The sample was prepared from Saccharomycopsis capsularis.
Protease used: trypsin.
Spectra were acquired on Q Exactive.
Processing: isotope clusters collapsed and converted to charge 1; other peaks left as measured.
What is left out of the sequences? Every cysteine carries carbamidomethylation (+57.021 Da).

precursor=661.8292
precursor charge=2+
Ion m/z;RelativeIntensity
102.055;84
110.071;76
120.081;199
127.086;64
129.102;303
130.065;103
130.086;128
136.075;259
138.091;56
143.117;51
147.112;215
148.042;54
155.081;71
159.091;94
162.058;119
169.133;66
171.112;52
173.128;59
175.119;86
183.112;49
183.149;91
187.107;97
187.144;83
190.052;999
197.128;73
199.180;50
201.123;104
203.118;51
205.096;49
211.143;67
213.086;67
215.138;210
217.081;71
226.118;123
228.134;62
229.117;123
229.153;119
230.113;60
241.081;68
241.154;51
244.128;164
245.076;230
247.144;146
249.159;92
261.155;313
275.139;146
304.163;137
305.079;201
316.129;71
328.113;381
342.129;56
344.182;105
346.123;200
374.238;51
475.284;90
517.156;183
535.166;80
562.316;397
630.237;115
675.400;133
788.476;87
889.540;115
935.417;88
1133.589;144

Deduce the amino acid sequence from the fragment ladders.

The 2+ precursor at m/z 661.8292 corresponds to a neutral mass of 1321.644 Da.

Series: y; read from: C-terminus; start: water plus a proton (19.018):
y1 147.112: +128.094 = K
y2 261.155: +114.043 = N
y3 374.238: +113.083 = L/I
y4 475.284: +101.046 = T
y5 562.316: +87.032 = S
y6 675.400: +113.084 = L/I
y7 788.476: +113.076 = L/I
y8 889.540: +101.064 = T
Interval from the last y ion to the full peptide (MH+): 433.11 = an unassigned stretch

Take a proton (1.007) as the start and read the b series from the N-terminus:
b1 190.052: +189.045 = M(+15.99) with the terminal +42.01
b2 305.079: +115.027 = D
b4 535.166: +230.087 = tentatively E + T, order unknown

The complement of y 889.540 lies 129.04 from b 305.079: E

The spectrum matches [+42.0106]-M[+15.9949]DETLISTINK, whose calculated mass is 1321.644 Da. The steps do not tell L from I, so the letters chosen there are not shown by the ladders.

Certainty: near certain
Identified fragments:
- imm E, 102.055
- y(1)-H2O, 129.102
- y(1)-NH3, 130.086
- y(1), 147.112
- a(1), 162.058
- internal-IS-CO, 173.128
- internal-IS-H2O, 183.112
- internal-TL-CO, 187.144
- b(1), 190.052
- internal-TL-H2O, 197.128
- internal-IS, 201.123
- internal-TL, 215.138
- internal-DE-CO, 217.081
- internal-IN, 228.134
- b(2)-CH4SO, 241.081
- y(2)-NH3, 244.128
- internal-DE, 245.076
- y(2), 261.155
- b(2), 305.079
- internal-DET-H2O, 328.113
- internal-ETL, 344.182
- internal-DET, 346.123
- y(3), 374.238
- y(4), 475.284
- b(4)-H2O, 517.156
- b(4), 535.166
- y(5), 562.316
- b(5)-H2O, 630.237
- y(6), 675.400
- y(7), 788.476
- y(8), 889.540
- y(10), 1133.589